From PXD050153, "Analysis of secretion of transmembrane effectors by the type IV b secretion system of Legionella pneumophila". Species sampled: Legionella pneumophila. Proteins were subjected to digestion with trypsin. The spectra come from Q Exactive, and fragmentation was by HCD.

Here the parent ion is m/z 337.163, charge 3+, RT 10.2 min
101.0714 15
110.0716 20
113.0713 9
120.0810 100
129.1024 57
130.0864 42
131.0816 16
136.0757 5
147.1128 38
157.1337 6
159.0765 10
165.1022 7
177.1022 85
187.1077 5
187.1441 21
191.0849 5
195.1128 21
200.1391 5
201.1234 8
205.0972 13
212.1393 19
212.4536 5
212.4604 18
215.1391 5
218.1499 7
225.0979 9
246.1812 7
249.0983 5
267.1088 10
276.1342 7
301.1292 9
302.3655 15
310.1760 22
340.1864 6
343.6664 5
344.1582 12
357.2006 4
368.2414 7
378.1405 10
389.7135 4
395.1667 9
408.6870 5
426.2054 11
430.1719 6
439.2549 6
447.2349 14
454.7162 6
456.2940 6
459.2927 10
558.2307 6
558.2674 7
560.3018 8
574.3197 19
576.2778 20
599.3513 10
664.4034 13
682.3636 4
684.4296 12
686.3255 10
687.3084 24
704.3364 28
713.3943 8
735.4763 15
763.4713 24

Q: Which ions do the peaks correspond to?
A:
147.1128 y1
310.1760 y2
447.2349 y3
576.2778 y4
704.3364 y5
426.2054 y6²⁺
454.7162 y7²⁺
159.0765 b2
129.1024 y1-H2O
130.0864 y1-NH3
558.2674 y4-H2O
686.3255 y5-H2O
687.3084 y5-NH3
343.6664 y5-H2O²⁺
344.1582 y5-NH3²⁺
131.0816 a2
177.1022 int GF-CO
205.0972 int GF
249.0983 int EH-H2O
267.1088 int EH
276.1342 int FQ
301.1292 int HY
395.1667 int QEH
430.1719 int EHY
558.2307 int QEHY
101.0714 Q immonium
110.0716 H immonium
120.0810 F immonium
136.0757 Y immonium

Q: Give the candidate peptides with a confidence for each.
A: TGFQEHYK (almost certain)

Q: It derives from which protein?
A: SulP family inorganic anion transporter (O6C86_09865, A0AAP3MBR8), residues 517 to 524; the same sequence is also encoded elsewhere (other genes: 5).